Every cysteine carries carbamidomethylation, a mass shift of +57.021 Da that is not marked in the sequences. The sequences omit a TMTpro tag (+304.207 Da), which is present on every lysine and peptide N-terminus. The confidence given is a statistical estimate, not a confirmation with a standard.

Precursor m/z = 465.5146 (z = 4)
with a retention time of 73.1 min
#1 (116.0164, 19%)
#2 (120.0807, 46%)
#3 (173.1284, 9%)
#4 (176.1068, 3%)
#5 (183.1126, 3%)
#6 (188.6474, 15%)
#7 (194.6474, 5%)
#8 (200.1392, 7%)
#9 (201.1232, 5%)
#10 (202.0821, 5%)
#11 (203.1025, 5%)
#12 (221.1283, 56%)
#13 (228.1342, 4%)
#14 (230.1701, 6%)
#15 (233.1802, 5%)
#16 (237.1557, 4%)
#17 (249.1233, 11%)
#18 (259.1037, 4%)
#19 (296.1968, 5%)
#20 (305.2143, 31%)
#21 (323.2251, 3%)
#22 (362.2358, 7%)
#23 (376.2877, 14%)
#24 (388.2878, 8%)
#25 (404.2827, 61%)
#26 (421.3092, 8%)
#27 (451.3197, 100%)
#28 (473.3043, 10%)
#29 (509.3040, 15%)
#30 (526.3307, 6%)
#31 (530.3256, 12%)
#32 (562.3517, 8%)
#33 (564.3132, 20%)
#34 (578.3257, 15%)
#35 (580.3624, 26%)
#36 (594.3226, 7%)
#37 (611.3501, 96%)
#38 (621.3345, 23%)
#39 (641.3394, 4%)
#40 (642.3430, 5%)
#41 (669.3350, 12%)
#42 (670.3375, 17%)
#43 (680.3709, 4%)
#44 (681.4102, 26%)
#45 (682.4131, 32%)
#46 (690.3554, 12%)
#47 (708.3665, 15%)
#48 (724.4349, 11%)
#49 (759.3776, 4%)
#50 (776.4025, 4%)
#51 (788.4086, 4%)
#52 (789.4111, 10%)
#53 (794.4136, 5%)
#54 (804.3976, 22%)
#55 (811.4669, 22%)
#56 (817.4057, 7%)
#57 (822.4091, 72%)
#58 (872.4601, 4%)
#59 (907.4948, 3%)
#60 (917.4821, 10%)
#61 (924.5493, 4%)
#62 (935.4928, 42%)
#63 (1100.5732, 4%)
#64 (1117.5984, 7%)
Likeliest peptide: VCGSNLLSICK
Confidence: confident, 99%
Modified residues: only the fixed ones
Theoretical neutral mass: 1858.0302 Da
Precursor mass error: -0.5 ppm
Cleavages seen: 10 of 10
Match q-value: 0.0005
Precursor neutral mass: 1858.029 Da
Peak identities:
  173.1284 internal-LS-CO
  183.1126 internal-LS-H2O
  200.1392 internal-NL-CO
  201.1232 internal-LS
  202.0821 internal-SN
  228.1342 internal-NL
  259.1037 internal-GSN
  305.2143 tag ion
  376.2877 a1+
  404.2827 b1+
  451.3197 y1+
  564.3132 b2+
  594.3226 y2-NH3+
  611.3501 y2+
  621.3345 b3+
  680.3709 a4+
  690.3554 b4-H2O+
  708.3665 b4+
  724.4349 y3+
  794.4136 a5+
  804.3976 b5-H2O+
  811.4669 y4+
  822.4091 b5+
  907.4948 a6+
  917.4821 b6-H2O+
  924.5493 y5+
  935.4928 b6+
  1117.5984 b8-H2O+

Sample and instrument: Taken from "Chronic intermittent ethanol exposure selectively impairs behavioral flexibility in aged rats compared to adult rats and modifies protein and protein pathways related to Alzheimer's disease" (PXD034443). The origin of the sample is Rattus norvegicus. Conditions of this sample: material: hippocampus; time: aged (70 weeks old at start); tmt mix: ethanol gavage and water gavage rats; fraction: 5. The protease here was trypsin. Instrument | Q Exactive HF.